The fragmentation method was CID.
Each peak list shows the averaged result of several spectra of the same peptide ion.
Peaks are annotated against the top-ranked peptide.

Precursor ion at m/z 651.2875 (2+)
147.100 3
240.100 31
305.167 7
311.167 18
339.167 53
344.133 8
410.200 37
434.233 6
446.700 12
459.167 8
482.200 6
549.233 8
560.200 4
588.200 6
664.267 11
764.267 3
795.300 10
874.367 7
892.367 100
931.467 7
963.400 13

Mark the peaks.
434.233 [y4], 549.233 [y5 +D], 664.267 [y6 +D], 795.300 [y7 +M], 892.367 [y8 +P], 446.700 [y8++], 963.400 [y9 +A], 482.200 [y9++], 240.100 [b2 +Q[-17.0265]Q], 339.167 [b3 +V], 410.200 [b4 +A], 874.367 [y8-H2O], 311.167 [a3], 588.200 [int(PMDDE)]

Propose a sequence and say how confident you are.
- Q[-17.0265]QVAPMDDETGK [almost certain]